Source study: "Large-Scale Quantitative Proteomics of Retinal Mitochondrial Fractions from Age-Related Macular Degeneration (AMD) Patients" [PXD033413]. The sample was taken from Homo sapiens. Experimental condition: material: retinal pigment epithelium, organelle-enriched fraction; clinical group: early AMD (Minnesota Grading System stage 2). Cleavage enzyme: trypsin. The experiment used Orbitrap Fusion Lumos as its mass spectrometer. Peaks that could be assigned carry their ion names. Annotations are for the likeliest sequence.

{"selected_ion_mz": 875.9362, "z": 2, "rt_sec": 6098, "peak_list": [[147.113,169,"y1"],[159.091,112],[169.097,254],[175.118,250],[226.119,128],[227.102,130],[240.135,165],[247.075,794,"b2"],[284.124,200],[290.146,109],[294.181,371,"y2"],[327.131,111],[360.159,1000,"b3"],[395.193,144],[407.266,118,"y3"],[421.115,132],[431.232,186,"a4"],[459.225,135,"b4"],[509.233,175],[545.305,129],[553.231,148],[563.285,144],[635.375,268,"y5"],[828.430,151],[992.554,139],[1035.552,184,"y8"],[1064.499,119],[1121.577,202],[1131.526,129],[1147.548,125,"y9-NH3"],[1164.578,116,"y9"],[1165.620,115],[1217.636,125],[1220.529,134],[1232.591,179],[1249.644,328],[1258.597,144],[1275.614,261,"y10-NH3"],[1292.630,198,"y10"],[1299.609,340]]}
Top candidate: MDLVQEDQR(+0.98)DLIFK
Est. probability: 99%
Not ruled out: nothing close
Mods: citrullination on R9 | Molecular formula: C76H123N19O26S | Monoisotopic mass: 1749.8607 Da | Residues the ladder does not order: M1-D2, D7-R9, D10-L11